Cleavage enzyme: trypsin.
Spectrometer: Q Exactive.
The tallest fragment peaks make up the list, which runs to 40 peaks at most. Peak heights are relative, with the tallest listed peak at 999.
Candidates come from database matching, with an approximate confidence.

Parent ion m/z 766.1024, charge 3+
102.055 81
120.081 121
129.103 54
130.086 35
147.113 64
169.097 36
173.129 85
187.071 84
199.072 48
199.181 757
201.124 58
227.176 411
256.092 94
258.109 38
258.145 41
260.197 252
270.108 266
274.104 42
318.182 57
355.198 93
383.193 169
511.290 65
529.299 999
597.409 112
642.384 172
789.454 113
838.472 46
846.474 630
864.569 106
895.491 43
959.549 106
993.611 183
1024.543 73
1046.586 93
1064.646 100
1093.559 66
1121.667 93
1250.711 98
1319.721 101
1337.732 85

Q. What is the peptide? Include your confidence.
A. IILTRPAVEAGESLGFLPGDLK - near certain, 99%

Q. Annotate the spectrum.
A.
* 529.299 = y5
* 199.181 = a2
* 846.474 = y8
* 227.176 = b2
* 270.108 = int(PGD)
* 260.197 = y2
* 993.611 = b9
* 642.384 = y6
* 383.193 = int(LPGD)
* 120.081 = imm(F)
* 789.454 = y7
* 597.409 = b5
* 959.549 = y9
* 864.569 = b8
* 1319.721 = b13-18
* 1064.646 = b10
* 1250.711 = b12
* 256.092 = int(GES-18)
* 1121.667 = b11
* 1046.586 = y10
* 1337.732 = b13
* 173.129 = int(SL-28)
* 187.071 = int(GE)
* 102.055 = imm(E)
* 511.290 = y5-18
* 147.113 = y1
* 201.124 = int(SL)
* 318.182 = int(LGF)
* 129.103 = y1-18
* 274.104 = int(GES)
* 258.145 = int(SLG)
* 258.109 = int(EAG)
* 169.097 = int(PA)
* 130.086 = y1-17